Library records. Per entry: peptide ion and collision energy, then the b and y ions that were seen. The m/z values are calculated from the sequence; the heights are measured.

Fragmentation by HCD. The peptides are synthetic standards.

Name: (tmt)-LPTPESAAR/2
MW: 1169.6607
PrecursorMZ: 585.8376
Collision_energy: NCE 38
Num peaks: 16
175.119 270 y1
246.156 30 y2
315.664 30 y6^2+
317.193 30 y3
343.254 729 b1
404.225 240 y4
414.714 10 y8^2+
440.307 20 b2
541.355 200 b3
630.321 140 y6
731.368 40 y7
767.450 80 b5
828.421 999 y8
854.482 50 b6
925.519 50 b7
996.556 50 b8

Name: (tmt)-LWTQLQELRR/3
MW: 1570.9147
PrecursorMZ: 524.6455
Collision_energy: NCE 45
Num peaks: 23
166.114 10 y2^2+
175.119 999 y1
222.656 163 y3^2+
287.177 20 y4^2+
331.220 31 y2
343.254 887 b1
351.206 31 y5^2+
407.748 41 y6^2+
444.304 82 y3
471.778 20 y7^2+
522.301 51 y8^2+
529.334 622 b2
573.347 61 y4
615.341 82 y9^2+
630.381 428 b3
701.405 71 y5
758.440 275 b4
814.489 51 y6
871.524 41 b5
942.548 20 y7
999.582 31 b6
1043.596 31 y8
1229.675 10 y9

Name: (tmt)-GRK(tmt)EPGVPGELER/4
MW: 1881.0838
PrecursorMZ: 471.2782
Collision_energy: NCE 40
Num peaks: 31
175.119 729 y1
222.150 60 b2^2+
267.522 30 b3^3+
287.192 30 b1
304.162 100 y2
310.536 300 b4^3+
342.887 40 b5^3+
350.685 270 y6^2+
361.894 450 b6^3+
394.917 50 b7^3+
400.219 70 y7^2+
400.779 30 b3^2+
417.246 340 y3
427.268 50 b8^3+
443.293 130 b2
446.275 140 b9^3+
465.300 190 b4^2+
489.289 220 b10^3+
513.827 80 b5^2+
542.337 480 b6^2+
546.288 170 y4
591.872 150 b7^2+
603.310 969 y5
668.909 110 b9^2+
700.362 999 y6
733.430 130 b10^2+
799.431 40 y7
856.452 40 y8
953.505 260 y9
1083.667 20 b6
1182.736 20 b7

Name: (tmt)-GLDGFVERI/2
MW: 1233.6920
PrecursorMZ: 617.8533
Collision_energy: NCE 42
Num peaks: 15
132.102 68 y1
287.192 204 b1
288.203 340 y2
400.276 136 b2
417.246 45 y3
515.303 840 b3
516.314 159 y4
552.306 114 b8^2+
572.324 681 b4
719.393 954 b5
720.404 999 y6
818.461 318 b6
835.431 91 y7
947.504 227 b7
948.515 114 y8

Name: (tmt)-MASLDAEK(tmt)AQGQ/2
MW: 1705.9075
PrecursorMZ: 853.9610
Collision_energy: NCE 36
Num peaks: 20
147.076 59 y1
204.098 39 y2
361.211 666 b1
432.248 509 b2
519.280 372 b3
632.364 196 b4
652.868 588 b8^2+
688.386 490 b9^2+
747.391 999 b5
752.416 823 b10^2+
760.451 392 y5
780.926 333 b11^2+
818.428 196 b6
889.494 118 y6
947.471 333 b7
960.531 509 y7
1075.558 235 y8
1188.642 98 y9
1275.674 157 y10
1346.711 255 y11

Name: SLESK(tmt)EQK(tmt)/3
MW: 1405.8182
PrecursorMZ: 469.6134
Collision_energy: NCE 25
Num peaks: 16
201.123 400 b2
252.671 20 y2^2+
317.192 20 y3^2+
330.166 100 b3
376.276 370 y1
387.732 40 b5^2+
417.198 30 b4
452.253 50 b6^2+
495.821 210 y4^2+
504.334 240 y2
516.282 20 b7^2+
539.337 819 y5^2+
603.858 999 y6^2+
633.377 300 y3
774.456 30 b5
903.498 20 b6

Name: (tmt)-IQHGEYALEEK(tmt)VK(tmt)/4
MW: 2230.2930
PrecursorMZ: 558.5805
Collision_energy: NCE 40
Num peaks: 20
304.690 380 b3^2+
333.200 559 b4^2+
343.254 440 b1
376.276 709 y1
397.722 519 b5^2+
416.805 120 y3^2+
471.313 999 b2
475.344 100 y2
479.253 250 b6^2+
481.326 180 y4^2+
514.772 110 b7^2+
545.847 300 y5^2+
602.389 390 y6^2+
608.372 100 b3
637.908 360 y7^2+
665.393 80 b4
719.440 260 y8^2+
783.961 80 y9^2+
794.436 90 b5
812.472 160 y10^2+

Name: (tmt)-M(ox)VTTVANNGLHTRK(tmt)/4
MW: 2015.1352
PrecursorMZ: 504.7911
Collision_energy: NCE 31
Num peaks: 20
317.216 20 y3^2+
352.215 20 y7^3+
376.276 70 y1
377.206 80 b1
385.745 30 y4^2+
390.230 30 y8^3+
413.909 50 y9^3+
442.287 20 y5^2+
476.274 140 b2
527.820 260 y7^2+
547.320 10 y13^3+
547.630 20 b13^3+
577.322 100 b3
584.841 609 y8^2+
620.360 999 y9^2+
669.894 230 y10^2+
678.369 330 b4
720.418 180 y11^2+
777.438 120 b5
848.475 40 b6

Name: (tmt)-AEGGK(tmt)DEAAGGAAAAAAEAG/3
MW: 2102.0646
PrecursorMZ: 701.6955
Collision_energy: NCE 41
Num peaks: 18
147.076 40 y2
276.119 10 y3
301.207 60 b1
430.250 80 b2
451.279 30 b5^2+
487.271 20 b3
508.792 220 b6^2+
573.314 210 b7^2+
608.832 280 b8^2+
644.351 210 b9^2+
672.862 150 b10^2+
701.372 939 b11^2+
736.891 999 b12^2+
772.409 809 b13^2+
807.928 440 b14^2+
843.447 150 b15^2+
878.965 30 b16^2+
1016.578 10 b6

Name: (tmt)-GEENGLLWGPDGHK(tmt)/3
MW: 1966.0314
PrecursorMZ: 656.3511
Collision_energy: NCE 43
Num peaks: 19
257.171 180 y2^2+
285.682 140 y3^2+
287.192 70 b1
343.195 80 y4^2+
376.276 759 y1
391.722 110 y5^2+
416.234 170 b2
420.232 130 y6^2+
513.335 190 y2
545.277 220 b3
570.356 390 y3
659.320 250 b4
685.383 130 y4
716.341 999 b5
782.436 110 y5
829.425 559 b6
839.457 140 y6
942.509 150 b7
1025.537 30 y7

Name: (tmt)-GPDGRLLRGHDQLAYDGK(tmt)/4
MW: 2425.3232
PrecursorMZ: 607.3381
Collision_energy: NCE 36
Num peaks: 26
287.192 40 b1
356.197 20 y4^2+
356.701 60 b5^2+
376.276 60 y1
430.253 30 b10^3+
433.297 410 y2
468.595 519 b11^3+
499.271 999 b3
511.281 150 b12^3+
547.835 10 b8^2+
548.324 260 y3
548.976 90 b13^3+
572.655 110 b14^3+
627.009 20 b15^3+
643.360 869 y15^3+
644.875 20 b10^2+
665.352 80 b16^3+
702.389 40 b11^2+
711.387 170 y4
712.394 60 b5
766.418 20 b12^2+
782.425 100 y5
857.976 20 y13^2+
858.479 30 b14^2+
895.509 20 y6
1023.567 50 y7

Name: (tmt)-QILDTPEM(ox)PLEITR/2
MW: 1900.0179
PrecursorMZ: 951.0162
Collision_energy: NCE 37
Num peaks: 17
175.119 290 y1
276.167 70 y2
358.229 999 b1
389.251 180 y3
471.313 470 b2
518.293 40 y4
584.397 250 b3
699.424 879 b4
728.430 190 y6
800.472 410 b5
875.466 30 y7
897.524 60 b6
1026.567 170 b7
1101.561 20 y9
1173.602 30 b8
1202.609 30 y10
1430.720 20 y12

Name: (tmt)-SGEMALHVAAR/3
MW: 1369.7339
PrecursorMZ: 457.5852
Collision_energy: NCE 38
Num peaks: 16
175.119 390 y1
246.156 70 y2
277.164 480 y5^2+
317.193 589 y3
333.706 30 y6^2+
374.224 100 b2
416.262 999 y4
478.247 40 b7^2+
503.266 979 b3
553.320 589 y5
634.307 939 b4
666.405 160 y6
705.344 929 b5
737.442 90 y7
818.428 340 b6
868.482 30 y8